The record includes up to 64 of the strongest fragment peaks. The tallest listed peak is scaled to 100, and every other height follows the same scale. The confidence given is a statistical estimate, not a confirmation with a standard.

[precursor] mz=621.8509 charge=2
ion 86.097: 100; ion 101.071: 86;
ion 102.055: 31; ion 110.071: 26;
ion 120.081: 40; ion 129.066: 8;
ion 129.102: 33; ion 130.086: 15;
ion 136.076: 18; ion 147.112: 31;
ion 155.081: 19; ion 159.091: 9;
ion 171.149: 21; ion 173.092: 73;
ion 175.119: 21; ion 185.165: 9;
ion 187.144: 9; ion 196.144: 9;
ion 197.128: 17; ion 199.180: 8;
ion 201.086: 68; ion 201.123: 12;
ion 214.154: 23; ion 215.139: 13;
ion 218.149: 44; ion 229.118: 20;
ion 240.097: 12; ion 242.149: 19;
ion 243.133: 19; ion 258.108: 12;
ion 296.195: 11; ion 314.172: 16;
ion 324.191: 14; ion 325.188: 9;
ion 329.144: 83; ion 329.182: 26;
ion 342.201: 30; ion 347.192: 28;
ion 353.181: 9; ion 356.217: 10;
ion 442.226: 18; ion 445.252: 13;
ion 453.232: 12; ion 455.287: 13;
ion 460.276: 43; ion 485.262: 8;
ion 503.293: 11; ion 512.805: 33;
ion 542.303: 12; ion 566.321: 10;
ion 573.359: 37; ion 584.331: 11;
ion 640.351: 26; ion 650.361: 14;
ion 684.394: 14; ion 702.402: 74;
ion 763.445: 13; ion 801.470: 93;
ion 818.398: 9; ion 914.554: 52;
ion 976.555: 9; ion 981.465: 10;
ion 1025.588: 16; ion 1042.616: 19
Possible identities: {"AEQLVEILEAK": "99%"}
Modifications: none
Chemical formula: C55H95N13O19
Calculated monoisotopic mass: 1241.6867 Da
Mass error: +0.4 ppm
Explained intensity: 76%
Bond coverage: 9 of 10
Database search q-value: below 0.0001
Organism: Mus musculus
Residues whose order the peaks leave open: A1-E2
Marked peaks: 86.097 immonium L/I | 801.470 y7+ | 101.071 immonium Q | 329.144 b3+ | 702.402 y6+ | 173.092 a2+ | 201.086 b2+ | 914.554 y8+ | 218.149 y2+ | 460.276 y4+ | 573.359 y5+ | 512.805 y9-H2O++ | 129.102 y1-H2O+ | 102.055 immonium E | 147.112 y1+ | 342.201 int(LVE) | 347.192 y3+ | 329.182 y3-H2O+ | 214.154 int(QL-CO) | 229.118 int(VE) | 242.149 int(QL) | 243.133 int(EI) | 1042.616 y9+ | 442.226 b4+ | 314.172 int(LEA) | 1025.588 y9-NH3+ | 130.086 y1-NH3+ | 324.191 int(LVE-H2O) | 684.394 y6-H2O+ | 215.139 int(EI-CO) | 455.287 int(LVEI) | 201.123 y2-NH3+ | 240.097 int(EQ-H2O) | 258.108 int(EQ) | 356.217 int(EIL) | 485.262 int(EILE)

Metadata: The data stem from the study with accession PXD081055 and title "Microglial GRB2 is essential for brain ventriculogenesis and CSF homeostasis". This one is from Mus musculus. Whole brain lysed in RIPA, reduced, alkylated, chloroform/methanol precipitated, LysC/trypsin digested, C18 desalted; nanoLC (nanoACQUITY C18, 180 min gradient) on Q Exactive Plus, data-dependent top-20 HCD, label-free quantification. Experimental condition: material: whole brain; genotype: wild type (Grb2 fl/fl control). The digestion used trypsin. Acquisition details: instrument Q Exactive Plus, fragmentation HCD.